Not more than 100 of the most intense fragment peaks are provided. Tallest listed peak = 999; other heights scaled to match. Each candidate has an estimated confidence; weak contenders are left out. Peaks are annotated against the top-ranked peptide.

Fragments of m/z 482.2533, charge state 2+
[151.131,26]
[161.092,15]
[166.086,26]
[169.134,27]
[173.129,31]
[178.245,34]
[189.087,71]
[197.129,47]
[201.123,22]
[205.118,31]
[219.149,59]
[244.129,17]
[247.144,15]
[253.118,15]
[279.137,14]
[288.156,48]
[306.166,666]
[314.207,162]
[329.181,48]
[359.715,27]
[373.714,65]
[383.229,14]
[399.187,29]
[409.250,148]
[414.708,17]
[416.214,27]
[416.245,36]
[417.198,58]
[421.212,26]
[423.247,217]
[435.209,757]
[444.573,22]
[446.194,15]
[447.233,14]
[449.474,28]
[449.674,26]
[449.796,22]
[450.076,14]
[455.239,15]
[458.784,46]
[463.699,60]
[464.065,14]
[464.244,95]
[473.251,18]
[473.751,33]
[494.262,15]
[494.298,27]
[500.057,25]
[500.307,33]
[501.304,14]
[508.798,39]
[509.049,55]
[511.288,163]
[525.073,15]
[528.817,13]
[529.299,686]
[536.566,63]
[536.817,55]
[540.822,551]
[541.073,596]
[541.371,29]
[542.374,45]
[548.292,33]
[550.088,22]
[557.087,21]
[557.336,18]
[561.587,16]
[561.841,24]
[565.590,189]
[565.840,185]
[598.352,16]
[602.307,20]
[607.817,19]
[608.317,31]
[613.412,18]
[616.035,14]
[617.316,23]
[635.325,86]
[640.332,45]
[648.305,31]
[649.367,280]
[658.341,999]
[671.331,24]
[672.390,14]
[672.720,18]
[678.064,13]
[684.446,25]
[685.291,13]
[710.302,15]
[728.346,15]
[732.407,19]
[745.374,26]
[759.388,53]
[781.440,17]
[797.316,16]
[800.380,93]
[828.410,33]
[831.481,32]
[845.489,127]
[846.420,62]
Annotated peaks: 161.092 int. TS-CO | 173.129 a_2 | 189.087 int. TS | 201.123 b_2 | 205.118 y_2 | 288.156 y_3-H2O | 306.166 y_3 | 329.181 b_3 | 399.187 b_4-NH3 | 416.214 b_4 | 417.198 y_4-H2O | 435.209 y_4 | 473.251 precursor-H2O²⁺ | 501.304 a_5 | 511.288 b_5-H2O | 529.299 b_5 | 548.292 y_5 | 617.316 y_6-H2O | 635.325 y_6 | 640.332 b_6-H2O | 658.341 b_6 | 745.374 y_7-H2O | 759.388 b_7 | 828.410 b_8-H2O | 846.420 b_8
Best match: SLQSLETSV (99%)
Formula: C40H70N10O17; Error: +0.0 ppm; Explained intensity: 48%; Bond coverage: 7 of 8; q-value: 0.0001; Source protein: Plasma membrane calcium-transporting ATPase 4 (ATP2B4, P23634); Location: 1233-1241; Taxon: Homo sapiens; Measured neutral mass: 962.492 Da; Order taken from the database: S1-L2

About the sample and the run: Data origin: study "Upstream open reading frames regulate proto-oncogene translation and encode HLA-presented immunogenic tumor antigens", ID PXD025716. The biological source of the sample is Homo sapiens. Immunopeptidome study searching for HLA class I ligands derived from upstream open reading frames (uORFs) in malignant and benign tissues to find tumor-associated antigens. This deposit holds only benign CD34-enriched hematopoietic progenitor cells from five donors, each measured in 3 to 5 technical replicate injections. Recorded for this sample: material: CD34-enriched hematopoietic progenitor cells from mobilized blood; clinical group: benign (no hematological malignancy); extract: HLA class I peptides (W6/32 immunoaffinity); method: nano-LC-MS/MS, Orbitrap Fusion Lumos, CID, positive. Was there a digestion step? No, the peptides were measured without protease treatment. Fragmentation | CID.